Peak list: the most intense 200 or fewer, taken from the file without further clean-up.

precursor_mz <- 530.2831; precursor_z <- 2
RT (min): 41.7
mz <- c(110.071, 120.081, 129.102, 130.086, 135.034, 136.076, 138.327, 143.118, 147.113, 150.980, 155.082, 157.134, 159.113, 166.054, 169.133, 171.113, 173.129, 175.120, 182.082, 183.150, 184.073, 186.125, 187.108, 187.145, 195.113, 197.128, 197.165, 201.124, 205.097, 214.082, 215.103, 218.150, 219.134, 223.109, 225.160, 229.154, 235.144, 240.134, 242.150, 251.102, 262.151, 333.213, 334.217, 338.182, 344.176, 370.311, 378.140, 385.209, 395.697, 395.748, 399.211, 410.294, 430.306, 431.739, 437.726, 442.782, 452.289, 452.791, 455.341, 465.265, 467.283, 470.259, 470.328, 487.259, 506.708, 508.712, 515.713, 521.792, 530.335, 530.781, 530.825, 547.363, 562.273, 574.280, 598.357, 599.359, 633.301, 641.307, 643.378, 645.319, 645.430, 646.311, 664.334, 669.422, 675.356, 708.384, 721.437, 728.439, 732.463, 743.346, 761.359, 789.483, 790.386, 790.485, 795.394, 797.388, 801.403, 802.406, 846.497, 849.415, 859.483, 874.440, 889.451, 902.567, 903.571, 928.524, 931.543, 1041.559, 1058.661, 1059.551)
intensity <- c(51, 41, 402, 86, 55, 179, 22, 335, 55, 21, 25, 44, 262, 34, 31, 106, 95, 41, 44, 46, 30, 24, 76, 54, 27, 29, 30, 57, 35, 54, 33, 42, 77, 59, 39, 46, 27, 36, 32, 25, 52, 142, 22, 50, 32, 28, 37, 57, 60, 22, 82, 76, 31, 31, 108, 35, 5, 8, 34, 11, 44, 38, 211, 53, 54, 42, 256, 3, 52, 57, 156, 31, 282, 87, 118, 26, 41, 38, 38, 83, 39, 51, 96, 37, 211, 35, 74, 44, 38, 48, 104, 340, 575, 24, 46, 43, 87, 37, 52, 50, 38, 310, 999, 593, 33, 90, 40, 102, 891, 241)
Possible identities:
1) AVVDIYHSR, 99%
Chemical formula: C47H74N14O14 | Monoisotopic mass: 1058.5509 Da | Precursor error: +0.7 ppm | Share of listed intensity explained: 29% | Cleavages seen: 7 of 8 | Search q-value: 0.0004 | Protein match: Transcriptional adapter 2-alpha (TADA2A, O75478) | Order taken from the database: A1-V2
Explained peaks:
H immonium	110.071
Y immonium	136.076
a2	143.118
b2	171.113
y1	175.120
y2	262.151
y5²⁺	338.182
b4	385.209
y6²⁺	395.697
y3	399.211
y4	562.273
y5	675.356
y6	790.386
y7	889.451

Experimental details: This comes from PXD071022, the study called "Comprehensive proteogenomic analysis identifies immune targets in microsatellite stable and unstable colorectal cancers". Sample species: Homo sapiens. Sample conditions: material: primary tumor tissue (colon); clinical group: colorectal adenocarcinoma; extract: HLA class I peptides (W6/32 immunoprecipitation). Protease digestion: not performed. Data acquired on Orbitrap Ascend.